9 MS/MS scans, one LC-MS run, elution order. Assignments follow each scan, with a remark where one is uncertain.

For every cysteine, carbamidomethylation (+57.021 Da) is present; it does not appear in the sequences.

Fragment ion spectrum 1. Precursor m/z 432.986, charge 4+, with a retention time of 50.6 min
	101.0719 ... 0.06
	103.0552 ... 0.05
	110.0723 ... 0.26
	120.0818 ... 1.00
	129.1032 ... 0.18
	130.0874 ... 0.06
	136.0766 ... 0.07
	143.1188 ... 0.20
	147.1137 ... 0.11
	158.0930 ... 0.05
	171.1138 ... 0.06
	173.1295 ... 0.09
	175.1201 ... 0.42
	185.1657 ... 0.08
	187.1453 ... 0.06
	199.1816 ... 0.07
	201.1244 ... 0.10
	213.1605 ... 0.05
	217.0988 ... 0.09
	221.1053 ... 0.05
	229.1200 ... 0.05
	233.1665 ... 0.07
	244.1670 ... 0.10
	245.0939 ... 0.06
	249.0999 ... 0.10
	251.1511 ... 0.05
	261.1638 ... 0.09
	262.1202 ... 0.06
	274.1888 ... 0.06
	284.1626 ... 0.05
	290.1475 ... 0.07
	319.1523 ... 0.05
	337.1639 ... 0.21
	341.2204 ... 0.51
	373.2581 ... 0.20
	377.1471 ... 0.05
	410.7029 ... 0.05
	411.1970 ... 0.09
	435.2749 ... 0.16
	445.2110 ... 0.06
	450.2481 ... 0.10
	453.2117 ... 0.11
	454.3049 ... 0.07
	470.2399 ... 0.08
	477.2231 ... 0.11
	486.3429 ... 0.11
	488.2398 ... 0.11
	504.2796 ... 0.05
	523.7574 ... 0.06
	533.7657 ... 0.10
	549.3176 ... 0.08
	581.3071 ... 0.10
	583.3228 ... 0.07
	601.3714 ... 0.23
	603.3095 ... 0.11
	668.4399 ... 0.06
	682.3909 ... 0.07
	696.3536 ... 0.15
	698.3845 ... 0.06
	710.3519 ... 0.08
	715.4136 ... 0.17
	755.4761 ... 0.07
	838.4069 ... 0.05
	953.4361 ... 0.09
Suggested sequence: AQHIVILDQEKYDR picked at isotope +1 (prob. 0.99)
Formula: C76H122N22O24; Protein match: Small ribosomal subunit protein eS25 (RPS25B, A0A1D8PNQ6); Organism: Candida albicans; Order not shown by the fragments: A1-H3
Explained peaks: 175.1201 y1; 290.1475 y2; 453.2117 y3; 581.3071 y4; 710.3519 y5; 838.4069 y6; 953.4361 y7; 477.2231 y7++; 533.7657 y8++; 337.1639 b3; 450.2481 b4; 549.3176 b5; 158.0930 y1-NH3; 410.7029 y6-H2O++; 411.1970 y6-NH3++; 319.1523 b3-H2O; 101.0719 imm Q; 110.0723 imm H; 136.0766 imm Y

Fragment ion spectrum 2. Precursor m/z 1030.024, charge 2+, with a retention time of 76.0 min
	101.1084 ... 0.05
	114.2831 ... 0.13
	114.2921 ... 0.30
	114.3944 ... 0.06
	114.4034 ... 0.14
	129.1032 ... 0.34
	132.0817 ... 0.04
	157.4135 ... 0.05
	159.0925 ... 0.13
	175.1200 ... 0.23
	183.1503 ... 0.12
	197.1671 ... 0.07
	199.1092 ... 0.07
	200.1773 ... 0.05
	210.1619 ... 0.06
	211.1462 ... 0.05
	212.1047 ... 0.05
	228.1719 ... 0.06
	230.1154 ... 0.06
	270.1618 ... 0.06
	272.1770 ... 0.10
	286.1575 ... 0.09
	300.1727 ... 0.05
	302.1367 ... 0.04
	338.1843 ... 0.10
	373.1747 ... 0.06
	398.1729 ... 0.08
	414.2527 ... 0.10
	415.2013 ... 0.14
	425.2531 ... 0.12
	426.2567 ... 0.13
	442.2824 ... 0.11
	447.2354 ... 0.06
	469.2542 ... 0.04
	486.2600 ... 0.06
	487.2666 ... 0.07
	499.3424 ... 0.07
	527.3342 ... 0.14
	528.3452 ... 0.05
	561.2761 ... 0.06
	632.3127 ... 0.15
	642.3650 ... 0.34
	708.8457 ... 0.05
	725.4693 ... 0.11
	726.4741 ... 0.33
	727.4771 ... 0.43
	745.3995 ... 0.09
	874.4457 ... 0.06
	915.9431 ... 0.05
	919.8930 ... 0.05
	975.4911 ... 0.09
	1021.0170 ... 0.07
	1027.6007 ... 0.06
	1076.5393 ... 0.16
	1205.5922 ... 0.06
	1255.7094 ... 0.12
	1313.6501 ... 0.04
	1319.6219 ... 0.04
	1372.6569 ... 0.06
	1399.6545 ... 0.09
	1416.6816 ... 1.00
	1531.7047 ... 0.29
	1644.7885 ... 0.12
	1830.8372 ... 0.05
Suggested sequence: KVWLDPNETTEIANANSR picked at isotope +1 (prob. 0.99)
Formula: C88H140N26O31; Protein match: Large ribosomal subunit protein eL19 (RPL19A, A0A1D8PK40); Organism: Candida albicans; Order not shown by the fragments: K1-V2, A15-S17
Explained peaks: 175.1200 y1; 447.2354 y4; 561.2761 y5; 632.3127 y6; 745.3995 y7; 874.4457 y8; 975.4911 y9; 1076.5393 y10; 1205.5922 y11; 1319.6219 y12; 1416.6816 y13; 708.8457 y13++; 1531.7047 y14; 1644.7885 y15; 915.9431 y16++; 228.1719 b2; 414.2527 b3; 527.3342 b4; 642.3650 b5; 1313.6501 b11; 1399.6545 y13-NH3; 210.1619 b2-H2O; 211.1462 b2-NH3; 101.1084 a1; 200.1773 a2; 499.3424 a4; 1021.0170 prec-NH3++; 212.1047 int. PN; 272.1770 int. WL-CO; 286.1575 int. VW; 300.1727 int. WL; 415.2013 int. WLD; 159.0925 imm W

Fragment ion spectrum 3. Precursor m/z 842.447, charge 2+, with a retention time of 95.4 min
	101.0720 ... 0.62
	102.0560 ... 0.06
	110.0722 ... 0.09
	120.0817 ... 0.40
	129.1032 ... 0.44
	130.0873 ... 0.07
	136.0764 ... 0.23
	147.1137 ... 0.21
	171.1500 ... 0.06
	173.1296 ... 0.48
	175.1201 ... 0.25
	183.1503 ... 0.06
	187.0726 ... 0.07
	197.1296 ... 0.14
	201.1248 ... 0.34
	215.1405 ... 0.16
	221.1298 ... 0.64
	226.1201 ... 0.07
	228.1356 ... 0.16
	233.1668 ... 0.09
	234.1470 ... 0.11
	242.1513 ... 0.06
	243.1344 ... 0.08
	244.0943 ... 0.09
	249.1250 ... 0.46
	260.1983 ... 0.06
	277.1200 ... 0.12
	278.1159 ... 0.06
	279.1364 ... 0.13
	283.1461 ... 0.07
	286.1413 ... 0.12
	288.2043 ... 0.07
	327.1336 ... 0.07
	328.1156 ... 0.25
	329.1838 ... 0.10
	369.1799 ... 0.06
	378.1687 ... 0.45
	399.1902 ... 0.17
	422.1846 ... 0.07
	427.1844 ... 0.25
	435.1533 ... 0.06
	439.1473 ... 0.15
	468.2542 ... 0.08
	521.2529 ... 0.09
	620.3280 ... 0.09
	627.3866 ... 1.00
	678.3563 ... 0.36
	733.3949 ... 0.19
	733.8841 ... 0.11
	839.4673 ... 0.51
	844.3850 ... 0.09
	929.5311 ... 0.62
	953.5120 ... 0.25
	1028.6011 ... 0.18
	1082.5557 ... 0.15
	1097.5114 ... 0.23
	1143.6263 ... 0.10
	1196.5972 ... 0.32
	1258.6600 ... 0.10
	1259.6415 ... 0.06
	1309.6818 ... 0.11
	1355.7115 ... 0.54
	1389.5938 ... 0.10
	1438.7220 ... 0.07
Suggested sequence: SLQPN(deam)DVPVIVVSCR (prob. 0.90)
Formula: C72H122N20O24S; Protein match: Mitochondrial import inner membrane translocase subunit TIM44 (TIM44, Q5A7M2); Organism: Candida albicans; Order not shown by the fragments: S1-L2, P8-I10, S13-C14
Explained peaks: 175.1201 y1; 422.1846 y3; 521.2529 y4; 620.3280 y5; 929.5311 y8; 1028.6011 y9; 1143.6263 y10; 1258.6600 y11; 1355.7115 y12; 678.3563 y12++; 201.1248 b2; 329.1838 b3; 173.1296 a2; 328.1156 int. PN(deam)D; 427.1844 int. PN(deam)DV; 101.0720 imm Q

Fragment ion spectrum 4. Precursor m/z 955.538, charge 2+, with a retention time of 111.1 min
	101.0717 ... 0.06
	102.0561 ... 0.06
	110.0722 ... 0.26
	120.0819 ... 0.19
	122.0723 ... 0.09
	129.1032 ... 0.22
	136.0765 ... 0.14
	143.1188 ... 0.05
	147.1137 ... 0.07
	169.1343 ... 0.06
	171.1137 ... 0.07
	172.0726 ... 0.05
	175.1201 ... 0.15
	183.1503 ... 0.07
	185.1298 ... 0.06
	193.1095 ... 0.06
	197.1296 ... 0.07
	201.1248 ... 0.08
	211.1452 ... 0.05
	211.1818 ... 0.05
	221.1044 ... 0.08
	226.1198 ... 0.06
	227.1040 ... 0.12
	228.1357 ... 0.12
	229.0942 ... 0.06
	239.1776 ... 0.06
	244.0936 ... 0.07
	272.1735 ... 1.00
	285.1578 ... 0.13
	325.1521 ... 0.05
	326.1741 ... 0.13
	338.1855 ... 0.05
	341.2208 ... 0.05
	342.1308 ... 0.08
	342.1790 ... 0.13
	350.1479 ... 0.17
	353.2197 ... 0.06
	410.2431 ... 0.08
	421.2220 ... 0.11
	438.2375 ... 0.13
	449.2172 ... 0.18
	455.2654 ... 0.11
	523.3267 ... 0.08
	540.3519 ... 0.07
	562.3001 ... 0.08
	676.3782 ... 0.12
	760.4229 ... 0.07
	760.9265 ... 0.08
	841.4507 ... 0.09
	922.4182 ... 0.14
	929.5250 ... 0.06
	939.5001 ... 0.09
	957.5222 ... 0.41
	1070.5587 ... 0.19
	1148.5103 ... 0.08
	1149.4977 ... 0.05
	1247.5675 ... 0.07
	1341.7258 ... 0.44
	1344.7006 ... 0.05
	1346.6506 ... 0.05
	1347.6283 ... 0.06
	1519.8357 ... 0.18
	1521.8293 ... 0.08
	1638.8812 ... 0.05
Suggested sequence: GIINGIPVVFSAEKPDPR picked at isotope +1 (prob. 0.70)
Explained peaks: 175.1201 y1; 272.1735 y2; 1341.7258 y12; 171.1137 b2; 455.2654 b5; 438.2375 b5-NH3; 143.1188 a2; 285.1578 int. ING; 341.2208 int. IIN; 102.0561 imm E; 120.0819 imm F

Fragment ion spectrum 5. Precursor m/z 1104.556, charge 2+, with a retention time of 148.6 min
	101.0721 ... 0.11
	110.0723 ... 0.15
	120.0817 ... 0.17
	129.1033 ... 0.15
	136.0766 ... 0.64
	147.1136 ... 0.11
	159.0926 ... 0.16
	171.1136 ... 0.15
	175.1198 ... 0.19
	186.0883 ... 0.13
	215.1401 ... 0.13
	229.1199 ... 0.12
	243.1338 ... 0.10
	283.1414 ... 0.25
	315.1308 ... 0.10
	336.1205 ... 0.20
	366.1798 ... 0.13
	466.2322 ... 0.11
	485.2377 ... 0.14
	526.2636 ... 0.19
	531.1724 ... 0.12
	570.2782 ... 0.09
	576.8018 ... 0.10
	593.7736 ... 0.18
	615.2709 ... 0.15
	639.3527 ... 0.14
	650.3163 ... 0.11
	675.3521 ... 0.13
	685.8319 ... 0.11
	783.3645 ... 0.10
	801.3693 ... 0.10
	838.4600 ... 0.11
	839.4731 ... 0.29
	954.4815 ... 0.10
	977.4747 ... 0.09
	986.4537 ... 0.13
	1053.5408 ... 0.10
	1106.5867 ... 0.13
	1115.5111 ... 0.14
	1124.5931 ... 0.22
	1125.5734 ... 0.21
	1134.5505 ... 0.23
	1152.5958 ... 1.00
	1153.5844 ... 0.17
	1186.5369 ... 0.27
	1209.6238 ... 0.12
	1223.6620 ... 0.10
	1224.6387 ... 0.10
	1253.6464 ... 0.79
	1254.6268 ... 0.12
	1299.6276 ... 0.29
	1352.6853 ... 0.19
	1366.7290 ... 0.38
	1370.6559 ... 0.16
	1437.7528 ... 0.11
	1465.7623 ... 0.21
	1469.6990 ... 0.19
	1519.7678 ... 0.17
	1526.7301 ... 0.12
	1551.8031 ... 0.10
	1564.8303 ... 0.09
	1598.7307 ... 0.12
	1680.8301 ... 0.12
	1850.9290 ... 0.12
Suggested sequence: N(deam)GDQDLVLEVAQHLGENTVR (prob. 0.80)
Explained peaks: 175.1198 y1; 675.3521 y6; 1053.5408 y9; 1124.5931 y10; 1223.6620 y11; 1352.6853 y12; 1465.7623 y13; 1564.8303 y14; 839.4731 y15++; 531.1724 b5; 1106.5867 y10-H2O; 101.0721 imm Q; 110.0723 imm H

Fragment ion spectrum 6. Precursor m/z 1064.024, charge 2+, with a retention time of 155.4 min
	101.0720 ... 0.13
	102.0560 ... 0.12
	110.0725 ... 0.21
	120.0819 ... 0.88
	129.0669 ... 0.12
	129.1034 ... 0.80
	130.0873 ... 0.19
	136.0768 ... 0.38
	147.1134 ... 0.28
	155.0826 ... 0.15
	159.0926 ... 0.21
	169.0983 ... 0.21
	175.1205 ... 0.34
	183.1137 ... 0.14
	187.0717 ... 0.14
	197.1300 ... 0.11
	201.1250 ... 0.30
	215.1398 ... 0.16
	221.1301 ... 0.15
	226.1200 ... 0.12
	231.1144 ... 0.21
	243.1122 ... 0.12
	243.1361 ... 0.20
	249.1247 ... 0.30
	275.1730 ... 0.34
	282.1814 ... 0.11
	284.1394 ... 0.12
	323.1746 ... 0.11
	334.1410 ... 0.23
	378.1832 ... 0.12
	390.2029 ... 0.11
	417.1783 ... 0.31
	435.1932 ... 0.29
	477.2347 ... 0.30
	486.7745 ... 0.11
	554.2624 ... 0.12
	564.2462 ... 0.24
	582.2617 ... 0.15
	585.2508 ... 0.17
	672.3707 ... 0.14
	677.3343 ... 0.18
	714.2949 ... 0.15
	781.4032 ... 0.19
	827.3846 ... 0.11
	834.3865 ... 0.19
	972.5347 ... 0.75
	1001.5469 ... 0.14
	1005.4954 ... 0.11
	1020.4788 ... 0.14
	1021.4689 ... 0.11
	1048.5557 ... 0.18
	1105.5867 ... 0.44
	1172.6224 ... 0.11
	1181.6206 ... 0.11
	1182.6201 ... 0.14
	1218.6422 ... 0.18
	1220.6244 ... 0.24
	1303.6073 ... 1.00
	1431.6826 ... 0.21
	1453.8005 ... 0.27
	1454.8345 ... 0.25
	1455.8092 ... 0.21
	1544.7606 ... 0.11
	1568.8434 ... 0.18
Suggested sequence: GEFTFLKPWWDEISDGAK picked at isotope +1 (prob. 0.99)
Formula: C101H140N22O29; Protein match: non-specific serine/threonine protein kinase (RCK2, A0A1D8PI07); Organism: Candida albicans; Order not shown by the fragments: G1-E2, P8-W9, D11-I13, G16-A17
Explained peaks: 147.1134 y1; 275.1730 y3; 390.2029 y4; 477.2347 y5; 834.3865 y8; 1020.4788 y9; 1303.6073 y11; 1431.6826 y12; 1544.7606 y13; 187.0717 b2; 334.1410 b3; 435.1932 b4; 582.2617 b5; 129.1034 y1-H2O; 130.0873 y1-NH3; 201.1250 y2-NH3; 417.1783 b4-H2O; 564.2462 b5-H2O; 677.3343 b6-H2O; 554.2624 a5; 585.2508 int. PWWD; 714.2949 int. PWWDE; 102.0560 imm E; 120.0819 imm F; 159.0926 imm W

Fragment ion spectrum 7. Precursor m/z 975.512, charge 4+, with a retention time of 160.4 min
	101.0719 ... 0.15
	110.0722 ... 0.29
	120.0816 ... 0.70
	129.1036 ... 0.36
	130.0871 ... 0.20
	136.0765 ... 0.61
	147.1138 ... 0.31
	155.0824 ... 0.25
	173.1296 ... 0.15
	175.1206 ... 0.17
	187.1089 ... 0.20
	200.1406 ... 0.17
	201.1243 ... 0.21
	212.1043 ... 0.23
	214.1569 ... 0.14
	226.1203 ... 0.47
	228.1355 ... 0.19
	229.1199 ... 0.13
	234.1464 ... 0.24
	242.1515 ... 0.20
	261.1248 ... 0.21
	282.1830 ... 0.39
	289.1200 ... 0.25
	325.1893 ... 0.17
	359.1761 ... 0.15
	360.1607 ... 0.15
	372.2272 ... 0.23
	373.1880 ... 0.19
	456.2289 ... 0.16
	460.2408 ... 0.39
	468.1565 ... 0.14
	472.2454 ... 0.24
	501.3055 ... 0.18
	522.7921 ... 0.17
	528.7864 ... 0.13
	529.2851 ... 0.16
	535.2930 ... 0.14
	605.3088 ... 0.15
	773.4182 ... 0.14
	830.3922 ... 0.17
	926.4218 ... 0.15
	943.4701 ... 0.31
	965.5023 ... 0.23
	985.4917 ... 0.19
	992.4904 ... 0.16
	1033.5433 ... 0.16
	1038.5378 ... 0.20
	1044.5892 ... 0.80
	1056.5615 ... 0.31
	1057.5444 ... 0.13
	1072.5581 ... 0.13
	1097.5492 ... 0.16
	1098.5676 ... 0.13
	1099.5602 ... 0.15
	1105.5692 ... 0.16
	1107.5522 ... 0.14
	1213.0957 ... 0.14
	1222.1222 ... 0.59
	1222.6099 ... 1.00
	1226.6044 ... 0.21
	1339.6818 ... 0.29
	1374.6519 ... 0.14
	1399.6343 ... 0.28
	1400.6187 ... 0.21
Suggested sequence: LSTTDTPNLLIVSVPGAFTPTCTESHLPPYLENLAK picked at isotope +2 (prob. 0.60)
Explained peaks: 147.1138 y1; 522.7921 y9++; 985.4917 y17++; 201.1243 b2; 830.3922 b8; 943.4701 b9; 1056.5615 b10; 129.1036 y1-H2O; 130.0871 y1-NH3; 200.1406 y2-H2O; 1213.0957 y22-H2O++; 173.1296 a2; 226.1203 int. PGA; 325.1893 int. PNL; 373.1880 int. PGAF; 110.0722 imm H; 120.0816 imm F; 136.0765 imm Y

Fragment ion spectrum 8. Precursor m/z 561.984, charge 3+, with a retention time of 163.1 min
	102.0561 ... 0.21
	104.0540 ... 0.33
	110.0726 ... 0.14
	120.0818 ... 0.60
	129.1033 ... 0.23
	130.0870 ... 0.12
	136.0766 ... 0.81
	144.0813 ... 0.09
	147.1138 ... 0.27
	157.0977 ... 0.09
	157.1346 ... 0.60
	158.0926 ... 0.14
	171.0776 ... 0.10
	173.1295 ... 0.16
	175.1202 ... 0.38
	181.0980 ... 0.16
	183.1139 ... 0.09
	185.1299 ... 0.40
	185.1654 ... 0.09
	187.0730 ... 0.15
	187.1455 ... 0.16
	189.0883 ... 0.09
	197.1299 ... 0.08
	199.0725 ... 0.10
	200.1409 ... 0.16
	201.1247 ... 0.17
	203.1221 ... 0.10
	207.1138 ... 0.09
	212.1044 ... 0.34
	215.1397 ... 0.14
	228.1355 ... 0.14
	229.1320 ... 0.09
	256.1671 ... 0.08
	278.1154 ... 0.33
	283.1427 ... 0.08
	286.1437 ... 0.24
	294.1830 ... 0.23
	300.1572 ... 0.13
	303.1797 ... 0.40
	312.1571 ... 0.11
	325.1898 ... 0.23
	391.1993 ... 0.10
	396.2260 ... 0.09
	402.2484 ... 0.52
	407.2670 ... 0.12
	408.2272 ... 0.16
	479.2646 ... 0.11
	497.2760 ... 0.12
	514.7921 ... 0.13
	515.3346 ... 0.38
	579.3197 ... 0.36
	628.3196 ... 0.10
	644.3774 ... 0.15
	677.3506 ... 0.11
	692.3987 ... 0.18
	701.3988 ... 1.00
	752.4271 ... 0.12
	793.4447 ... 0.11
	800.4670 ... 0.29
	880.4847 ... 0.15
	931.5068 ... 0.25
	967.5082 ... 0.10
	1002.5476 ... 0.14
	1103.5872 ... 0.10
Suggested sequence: AIAPNLTAMVGELVGAR picked at isotope +1 (prob. 0.99)
Formula: C73H127N21O22S; Protein match: Nucleolar protein 58 (NOP58, Q59S06); Organism: Candida albicans; Order not shown by the fragments: A1-I2, P4-L6, G15-A16
Explained peaks: 175.1202 y1; 303.1797 y3; 402.2484 y4; 515.3346 y5; 644.3774 y6; 701.3988 y7; 800.4670 y8; 931.5068 y9; 1002.5476 y10; 1103.5872 y11; 185.1299 b2; 256.1671 b3; 158.0926 y1-NH3; 229.1320 y2-NH3; 157.1346 a2; 228.1355 int. VGA; 283.1427 int. APN; 286.1437 int. VGE; 300.1572 int. GEL; 325.1898 int. PNL; 396.2260 int. IAPN; 497.2760 int. PNLTA; 628.3196 int. PNLTAM; 102.0561 imm E; 104.0540 imm M

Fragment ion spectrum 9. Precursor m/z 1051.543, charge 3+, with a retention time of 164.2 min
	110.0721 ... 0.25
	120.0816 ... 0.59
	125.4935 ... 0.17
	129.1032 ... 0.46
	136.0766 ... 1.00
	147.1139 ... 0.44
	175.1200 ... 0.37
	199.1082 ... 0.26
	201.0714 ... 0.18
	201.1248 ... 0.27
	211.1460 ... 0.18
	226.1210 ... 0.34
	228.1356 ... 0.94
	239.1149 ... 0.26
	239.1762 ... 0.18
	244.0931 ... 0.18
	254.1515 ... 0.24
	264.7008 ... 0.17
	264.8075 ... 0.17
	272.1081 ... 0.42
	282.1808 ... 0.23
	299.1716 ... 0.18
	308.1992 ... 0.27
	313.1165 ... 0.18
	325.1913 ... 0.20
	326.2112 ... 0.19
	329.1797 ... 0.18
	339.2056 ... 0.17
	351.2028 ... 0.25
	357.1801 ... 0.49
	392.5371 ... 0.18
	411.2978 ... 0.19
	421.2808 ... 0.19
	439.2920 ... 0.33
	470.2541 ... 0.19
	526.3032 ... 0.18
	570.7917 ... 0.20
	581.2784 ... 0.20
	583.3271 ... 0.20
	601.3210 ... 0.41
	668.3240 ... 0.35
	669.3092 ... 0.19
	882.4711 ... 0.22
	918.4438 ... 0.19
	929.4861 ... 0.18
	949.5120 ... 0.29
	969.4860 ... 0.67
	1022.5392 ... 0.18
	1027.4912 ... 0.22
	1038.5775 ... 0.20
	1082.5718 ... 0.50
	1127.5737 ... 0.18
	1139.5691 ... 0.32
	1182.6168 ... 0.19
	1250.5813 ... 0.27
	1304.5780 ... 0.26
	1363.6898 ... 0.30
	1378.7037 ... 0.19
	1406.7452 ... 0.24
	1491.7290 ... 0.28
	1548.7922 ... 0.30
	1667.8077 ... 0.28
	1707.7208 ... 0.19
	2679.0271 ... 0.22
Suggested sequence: INSNPENTVGLLAYGGSGPQVLSTLTTDFGK picked at isotope +2 (prob. 0.90)
Formula: C138H220N36O48; Protein match: Proteasome regulatory particle base subunit (RPN10, Q59X29); Organism: Candida albicans; Order not shown by the fragments: I1-N2, S3-L11, L12-G18, P19-V21, T24-L25, T26-D28, F29-G30
Explained peaks: 147.1139 y1; 351.2028 y3; 668.3240 y6; 882.4711 y8; 969.4860 y9; 1082.5718 y10; 1406.7452 y13; 228.1356 b2; 1139.5691 b11; 129.1032 y1-H2O; 1182.6168 y24-H2O++; 120.0816 imm F; 136.0766 imm Y

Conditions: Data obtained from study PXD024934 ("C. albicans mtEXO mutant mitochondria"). The sample was obtained from Candida albicans. The study examines how loss of the main mitochondrial RNA-degrading complex (mtEXO) changes the mitochondrial proteome of Candida albicans. Proteins from mitochondria isolated from mutant and control strains were compared by LC-MS/MS. Sample conditions: material: isolated mitochondria; extract: FASP trypsin digest. Protein cleavage by trypsin. Fragment spectra were generated by HCD and measured on LTQ Orbitrap Elite.